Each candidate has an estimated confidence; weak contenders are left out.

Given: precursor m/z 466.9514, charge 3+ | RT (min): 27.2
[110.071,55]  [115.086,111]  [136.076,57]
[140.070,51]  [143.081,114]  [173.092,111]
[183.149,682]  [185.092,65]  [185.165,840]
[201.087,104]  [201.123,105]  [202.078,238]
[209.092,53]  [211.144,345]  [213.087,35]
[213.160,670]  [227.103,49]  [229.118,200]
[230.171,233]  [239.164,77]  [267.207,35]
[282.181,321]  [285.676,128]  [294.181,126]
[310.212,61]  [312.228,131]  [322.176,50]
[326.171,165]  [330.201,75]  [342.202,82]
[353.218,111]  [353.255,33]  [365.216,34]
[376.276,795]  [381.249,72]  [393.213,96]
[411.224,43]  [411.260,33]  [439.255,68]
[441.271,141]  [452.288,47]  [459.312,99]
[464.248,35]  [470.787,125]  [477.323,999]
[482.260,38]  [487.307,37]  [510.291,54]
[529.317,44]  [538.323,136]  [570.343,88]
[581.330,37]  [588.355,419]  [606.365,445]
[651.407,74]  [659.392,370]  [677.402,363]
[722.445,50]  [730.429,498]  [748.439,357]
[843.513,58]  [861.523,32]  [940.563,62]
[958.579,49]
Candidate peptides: {"VLVEPIAAETK(+229.16)": "99%"}
Elemental formula: C61[13C]4H112N13[15N]O19; Error: -0.6 ppm; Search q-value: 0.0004; From protein: Co-chaperonin GroES (groES, A0A1Z3W4N7); Position in protein: 12-22; Order not shown by the fragments: V1-L2
Identified fragments: internal AA-28 = 115.09 | internal AA = 143.08 | internal AE-28 = 173.09 | internal PI-28 = 183.15 | a2 = 185.17 | internal AE = 201.09 | internal VE-28 = 201.12 | internal EP-18 = 209.09 | internal PI = 211.14 | b2 = 213.16 | internal EP = 227.10 | internal VE = 229.12 | whole tag = 230.17 | y2^2 = 239.16 | internal PIA = 282.18 | b3 = 312.23 | internal VEP = 326.17 | y4-18^2 = 330.20 | internal LVE = 342.20 | internal PIAA = 353.22 | y1 = 376.28 | internal EPIA = 411.22 | internal LVEP = 439.26 | b4 = 441.27 | y2-18 = 459.31 | y7-18^2 = 470.79 | y2 = 477.32 | internal PIAAE = 482.26 | b5 = 538.32 | y3-18 = 588.36 | y3 = 606.37 | b6 = 651.41 | y4-18 = 659.39 | y4 = 677.40 | b7 = 722.45 | y5-18 = 730.43 | y5 = 748.44 | y6-18 = 843.51 | y6 = 861.52 | y7-18 = 940.56 | y7 = 958.58

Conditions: The material is from Chryseobacterium sp. P567. Sample details: strain: WX1; material: cells; time: 24 h; medium: doxycycline degradation medium. Proteolytic enzyme: trypsin. Fragmentation was carried out by HCD, with Orbitrap Exploris 480 as the instrument.